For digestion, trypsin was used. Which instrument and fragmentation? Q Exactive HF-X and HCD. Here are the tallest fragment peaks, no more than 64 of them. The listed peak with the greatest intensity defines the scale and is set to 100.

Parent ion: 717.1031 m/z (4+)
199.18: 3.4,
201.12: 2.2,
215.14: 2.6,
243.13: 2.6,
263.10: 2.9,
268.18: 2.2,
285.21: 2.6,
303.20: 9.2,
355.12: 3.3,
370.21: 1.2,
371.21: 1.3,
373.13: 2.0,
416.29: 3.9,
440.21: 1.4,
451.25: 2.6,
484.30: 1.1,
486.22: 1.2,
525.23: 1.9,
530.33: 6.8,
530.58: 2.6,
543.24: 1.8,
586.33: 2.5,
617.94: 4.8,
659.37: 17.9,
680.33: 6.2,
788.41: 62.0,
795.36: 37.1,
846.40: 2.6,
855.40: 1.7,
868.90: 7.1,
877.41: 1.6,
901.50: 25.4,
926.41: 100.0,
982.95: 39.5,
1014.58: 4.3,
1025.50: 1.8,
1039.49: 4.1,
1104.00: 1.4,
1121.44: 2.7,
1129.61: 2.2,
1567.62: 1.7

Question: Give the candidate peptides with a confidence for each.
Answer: KRPSFDDRLEDDDFDLIEENLGVK, firm

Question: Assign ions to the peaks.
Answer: {"215.14": "LE-CO internal", "243.13": "LE internal", "263.10": "FD internal", "268.18": "b2-NH3", "285.21": "b2", "303.20": "y3", "355.12": "EEN-H2O internal", "373.13": "EEN internal", "416.29": "y4", "451.25": "y8(2+)", "486.22": "IEEN internal", "530.33": "y5", "530.58": "b13(3+)", "617.94": "b15(3+)", "659.37": "y6", "680.33": "b11(2+)", "788.41": "y7", "795.36": "b13(2+)", "846.40": "b7", "868.90": "b14(2+)", "901.50": "y8", "926.41": "b15(2+)", "982.95": "b16(2+)", "1014.58": "y9", "1039.49": "b17(2+)", "1129.61": "y10"}

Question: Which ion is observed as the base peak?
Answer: The m/z 926.41 peak is b15(2+), meaning the first 15 residues (KRPSFDDRLEDDDFD), charge 2+.

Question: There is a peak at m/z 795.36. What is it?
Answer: The ion at m/z 795.36 is b13(2+), corresponding to the first 13 residues (KRPSFDDRLEDDD), charge 2+.